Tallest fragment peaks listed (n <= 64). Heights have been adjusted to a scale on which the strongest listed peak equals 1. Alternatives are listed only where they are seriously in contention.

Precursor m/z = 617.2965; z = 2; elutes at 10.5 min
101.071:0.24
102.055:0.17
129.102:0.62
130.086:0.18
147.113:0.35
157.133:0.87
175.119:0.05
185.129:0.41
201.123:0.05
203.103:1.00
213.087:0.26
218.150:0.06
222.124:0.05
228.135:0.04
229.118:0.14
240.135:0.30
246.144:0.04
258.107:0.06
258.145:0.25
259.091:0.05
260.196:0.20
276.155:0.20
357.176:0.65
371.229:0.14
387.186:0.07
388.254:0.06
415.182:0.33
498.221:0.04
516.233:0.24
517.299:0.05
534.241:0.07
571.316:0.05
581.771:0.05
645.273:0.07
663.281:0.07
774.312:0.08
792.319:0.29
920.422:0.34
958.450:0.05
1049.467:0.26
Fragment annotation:
147.113 y1
276.155 y2
534.241 y4
663.281 y5
792.319 y6
920.422 y7
1049.467 y8
581.771 y9^2
185.129 b2
571.316 b5
958.450 b8
129.102 y1-18
130.086 y1-17
258.145 y2-18
387.186 y3-18
516.233 y4-18
645.273 y5-18
774.312 y6-18
157.133 a2
259.091 int(EE)
371.229 int(LEK)
102.055 imm(E)
Top hit: ALEKEEEEEK
Reliability: 0.99
Other contenders: none close
Modified residues: none; Elemental formula: C51H84N12O23; Mass error: +1.0 ppm; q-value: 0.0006; Protein: Pre-mRNA-processing factor 40 homolog A (PRPF40A, O75400); Protein's organism: Homo sapiens; Measured neutral mass: 1232.578 Da; Stretches of unproven order: none

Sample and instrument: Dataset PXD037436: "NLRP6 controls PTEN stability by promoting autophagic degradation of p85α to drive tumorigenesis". The sample originates from Homo sapiens. Sample conditions: treatment: Flag-p85α plasmid transfection; extract: anti-Flag immunoprecipitation, SDS-PAGE in-gel digest. Digest: trypsin. Acquisition details: instrument Q Exactive, fragmentation HCD.